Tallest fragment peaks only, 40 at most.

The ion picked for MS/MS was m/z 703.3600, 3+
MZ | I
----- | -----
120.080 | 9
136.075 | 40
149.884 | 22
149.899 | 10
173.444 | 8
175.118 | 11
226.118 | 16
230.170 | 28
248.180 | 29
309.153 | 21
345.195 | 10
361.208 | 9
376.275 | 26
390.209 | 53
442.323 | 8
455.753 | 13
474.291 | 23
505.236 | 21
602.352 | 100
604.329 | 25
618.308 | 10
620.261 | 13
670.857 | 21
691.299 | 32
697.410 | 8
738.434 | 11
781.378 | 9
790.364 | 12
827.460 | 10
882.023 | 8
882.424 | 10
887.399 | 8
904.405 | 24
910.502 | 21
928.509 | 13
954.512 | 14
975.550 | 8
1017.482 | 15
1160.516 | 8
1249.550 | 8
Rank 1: [TMT6plex]-MIQPQTYLNVADN[Deamidated]SGAR 0.99
Mods: a TMT 6/10/11-plex tag on the N-terminus and deamidation on N13 | Chemical formula: C87[13C]4H147N24[15N]O30S | Precursor error: +0.5 ppm | Explained intensity: 59% | Bond coverage: 13 of 16 | Protein's organism: Arabidopsis thaliana | Measured neutral mass: 2107.058 Da
What each peak is:
ion	m/z
imm(Y)	136.075
y(1)	175.118
int(QP)	226.118
whole tag	230.170
b(1)	361.208
y(4)	390.209
b(2)	474.291
y(5)	505.236
b(3)	602.352
y(6)	620.261
y(7)	691.299
y(8)	790.364
b(5)	827.460
y(9)	904.405
b(6)-H2O	910.502
b(6)	928.509
y(10)	1017.482

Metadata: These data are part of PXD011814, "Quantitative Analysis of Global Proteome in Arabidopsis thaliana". The sample was obtained from Arabidopsis thaliana. Sample conditions: material: seedling. Digest: trypsin. The fragmentation method was HCD, and the measurements were made on Q Exactive.